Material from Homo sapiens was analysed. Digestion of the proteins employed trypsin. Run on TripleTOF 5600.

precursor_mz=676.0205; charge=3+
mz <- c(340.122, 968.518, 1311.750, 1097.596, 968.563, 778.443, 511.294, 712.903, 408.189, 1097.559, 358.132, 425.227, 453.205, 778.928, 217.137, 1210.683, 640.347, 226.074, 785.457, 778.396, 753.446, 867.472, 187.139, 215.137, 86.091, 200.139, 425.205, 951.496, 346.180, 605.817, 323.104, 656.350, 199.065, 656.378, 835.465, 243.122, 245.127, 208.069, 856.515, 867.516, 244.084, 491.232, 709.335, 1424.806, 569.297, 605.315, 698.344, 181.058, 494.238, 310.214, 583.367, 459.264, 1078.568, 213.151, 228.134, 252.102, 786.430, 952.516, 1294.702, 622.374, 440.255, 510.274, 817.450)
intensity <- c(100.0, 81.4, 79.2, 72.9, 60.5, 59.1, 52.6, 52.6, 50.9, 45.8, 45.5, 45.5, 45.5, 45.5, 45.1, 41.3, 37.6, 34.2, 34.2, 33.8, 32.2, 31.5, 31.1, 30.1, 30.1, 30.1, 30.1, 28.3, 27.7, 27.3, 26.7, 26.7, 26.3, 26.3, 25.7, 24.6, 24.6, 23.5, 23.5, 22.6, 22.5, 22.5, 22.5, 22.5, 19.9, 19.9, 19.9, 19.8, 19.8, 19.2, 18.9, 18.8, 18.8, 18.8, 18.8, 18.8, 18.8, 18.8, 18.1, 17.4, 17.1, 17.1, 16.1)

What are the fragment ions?
340.122 is b3-H2O | 968.518 is y8 | 511.294 is y4 | 712.903 is y12^2 | 1097.559 is y9 | 358.132 is b3 | 425.227 is y7-H2O^2 | 453.205 is b4-H2O | 640.347 is y5 | 778.396 is y13^2 | 867.472 is y7 | 951.496 is y8-NH3 | 346.180 is int. MIT | 605.817 is y10^2 | 656.350 is y11^2 | 494.238 is int. NIEH | 459.264 is int. IMIT

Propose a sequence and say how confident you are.
ENNIMITLETNIEHNLK, probability 0.99

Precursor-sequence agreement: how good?
Referenced to the computed m/z of 676.0140, the error is +9.7 ppm.